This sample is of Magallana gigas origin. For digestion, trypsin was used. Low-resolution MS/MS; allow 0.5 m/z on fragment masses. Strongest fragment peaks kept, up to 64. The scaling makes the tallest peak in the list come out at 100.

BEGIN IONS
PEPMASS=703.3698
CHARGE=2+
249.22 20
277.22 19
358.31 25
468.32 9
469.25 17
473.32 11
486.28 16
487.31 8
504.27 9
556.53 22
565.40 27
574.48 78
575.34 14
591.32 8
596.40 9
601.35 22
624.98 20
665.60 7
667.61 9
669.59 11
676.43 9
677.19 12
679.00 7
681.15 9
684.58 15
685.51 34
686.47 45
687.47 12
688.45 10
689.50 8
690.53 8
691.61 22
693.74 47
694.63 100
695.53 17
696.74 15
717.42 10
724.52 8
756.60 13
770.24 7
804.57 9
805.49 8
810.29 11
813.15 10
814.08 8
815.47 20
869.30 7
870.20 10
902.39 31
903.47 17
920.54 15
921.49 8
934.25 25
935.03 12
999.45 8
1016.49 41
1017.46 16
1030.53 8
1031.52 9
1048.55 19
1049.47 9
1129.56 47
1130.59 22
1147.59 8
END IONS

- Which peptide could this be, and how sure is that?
  YIINSLTDQPNK (confidence 99%)

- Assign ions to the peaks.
  a2+: 249.22
b2+: 277.22
y3+: 358.31
y4-H2O+: 468.32
y4-NH3+: 469.25
y4+ or b4-H2O+: 486.28
b4+: 504.27
y10++: 565.40
b5+: 591.32
y5+: 601.35
a6+: 676.43
b6-H2O+: 686.47
b6-H2O+ isotope: 687.47
prec-H2O++: 694.63
b7+: 805.49
y7+: 815.47
y8+: 902.39
b8+: 920.54
b8+ isotope: 921.49
y9-NH3+: 999.45
y9+: 1016.49
y9+ isotope: 1017.46
b9-H2O+: 1030.53
b9-NH3+: 1031.52
b9+: 1048.55
b9+ isotope: 1049.47
y10+: 1129.56
y10+ isotope: 1130.59

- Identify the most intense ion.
  m/z 694.63 is identified as prec-H2O++, representing the whole peptide after loss of water.

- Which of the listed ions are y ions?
  y3, y5, y7, y8, y9 and y10.

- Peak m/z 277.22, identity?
  m/z 277.22 is assigned as b2+, that is, the first 2 residues (YI), charge 1+.